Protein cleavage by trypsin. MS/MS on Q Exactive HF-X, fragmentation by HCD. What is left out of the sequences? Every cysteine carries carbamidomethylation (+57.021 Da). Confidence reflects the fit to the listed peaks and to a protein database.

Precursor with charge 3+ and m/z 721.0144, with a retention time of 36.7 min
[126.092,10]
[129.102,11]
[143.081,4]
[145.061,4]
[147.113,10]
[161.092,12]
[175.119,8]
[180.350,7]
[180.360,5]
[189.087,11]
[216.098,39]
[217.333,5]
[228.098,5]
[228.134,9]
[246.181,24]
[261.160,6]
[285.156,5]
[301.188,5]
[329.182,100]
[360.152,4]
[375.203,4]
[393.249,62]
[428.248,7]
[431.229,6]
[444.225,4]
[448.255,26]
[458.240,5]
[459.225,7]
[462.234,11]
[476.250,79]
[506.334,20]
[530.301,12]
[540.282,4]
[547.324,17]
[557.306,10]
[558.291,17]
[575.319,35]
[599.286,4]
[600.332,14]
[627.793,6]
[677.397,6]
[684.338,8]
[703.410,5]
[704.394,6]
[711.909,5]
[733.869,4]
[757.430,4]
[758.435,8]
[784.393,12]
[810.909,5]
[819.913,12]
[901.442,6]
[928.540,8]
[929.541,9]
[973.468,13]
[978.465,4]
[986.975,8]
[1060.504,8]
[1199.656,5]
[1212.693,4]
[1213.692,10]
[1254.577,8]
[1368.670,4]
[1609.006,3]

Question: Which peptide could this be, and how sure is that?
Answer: TSGNYATVIGHSPDENK[+114.0429]TR [confident]

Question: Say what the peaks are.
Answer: a2 = 161.092, y1 = 175.119, b2 = 189.087, b3-H2O = 228.098, b4 = 360.152, y9++ = 599.286, y10++ = 627.793, y11++ = 684.338, y12++ = 733.869, y13++ = 784.393, y14-H2O++ = 810.909, y14++ = 819.913, y15++ = 901.442, y7 = 973.468, y17-NH3++ = 978.465, y17++ = 986.975, y8 = 1060.504, y10 = 1254.577

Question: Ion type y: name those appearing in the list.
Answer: y1, y7, y8, y9, y10, y11, y12, y13, y14, y15 and y17.

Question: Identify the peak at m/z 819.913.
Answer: The peak at m/z 819.913 is assigned to y14++, which represents the last 14 residues (ATVIGHSPDENKTR), charge 2+.